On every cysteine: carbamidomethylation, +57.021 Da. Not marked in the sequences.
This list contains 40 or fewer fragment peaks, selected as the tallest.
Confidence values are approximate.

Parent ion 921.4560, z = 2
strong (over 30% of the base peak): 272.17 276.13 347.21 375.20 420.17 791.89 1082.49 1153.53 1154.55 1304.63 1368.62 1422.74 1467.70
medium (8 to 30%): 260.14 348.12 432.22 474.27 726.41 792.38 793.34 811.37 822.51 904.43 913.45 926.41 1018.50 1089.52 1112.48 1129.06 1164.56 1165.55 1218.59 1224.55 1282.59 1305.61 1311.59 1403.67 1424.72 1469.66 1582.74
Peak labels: y(2)+ +PR at 272.17 | y(7)+ at 822.51 | y(12)+ at 1422.74 | y(13)++ +C at 791.89 | b(2)+ +MK at 260.14 | b(3)+ +C at 420.17
Peptide call: MKCPMNEEPLNLIPR
Match confidence: 0.90
Modified residues: only the fixed ones | Theoretical neutral mass: 1840.8998 Da | Share of listed intensity explained: 19% | Backbone bonds with an ion: 4 of 14 | Observed mass: 1840.897 Da

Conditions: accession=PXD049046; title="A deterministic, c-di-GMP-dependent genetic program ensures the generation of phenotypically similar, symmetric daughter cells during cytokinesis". Biological source: Myxococcus xanthus. Recorded for this sample: material: cells; treatment: biotin 100 µM and cephalexin 35 µg/ml; time: 4 h; medium: 1% CTT liquid medium; extract: streptavidin enrichment of biotinylated proteins, on-bead tryptic digest. Proteolytic enzyme: trypsin. Instrument = Orbitrap Exploris 480; fragmentation = HCD.